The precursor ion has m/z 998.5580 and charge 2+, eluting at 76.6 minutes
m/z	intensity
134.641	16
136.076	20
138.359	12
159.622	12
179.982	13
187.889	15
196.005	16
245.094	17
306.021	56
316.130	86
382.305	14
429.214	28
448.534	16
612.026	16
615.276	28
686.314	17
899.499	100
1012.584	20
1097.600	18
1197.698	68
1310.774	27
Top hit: (+26)-AM(ox)AIADALGKIPQTVLWR (0.40)
Neutral mass: 1995.101 Da
Assigned peaks: b2 = 245.094 | b3 = 316.130 | b4 = 429.214 | b6 = 615.276 | b7 = 686.314 | y7 = 899.499 | y8 = 1012.584 | b11 = 1097.600 | y10 = 1197.698 | y11 = 1310.774

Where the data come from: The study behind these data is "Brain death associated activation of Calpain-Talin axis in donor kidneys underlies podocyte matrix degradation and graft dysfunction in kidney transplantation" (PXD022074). Organism: Homo sapiens. Experimental condition: run type: fraction series; material: kidney cortex biopsy, pooled; fraction: gel slice 13. Protein cleavage by trypsin. Run on Q Exactive HF.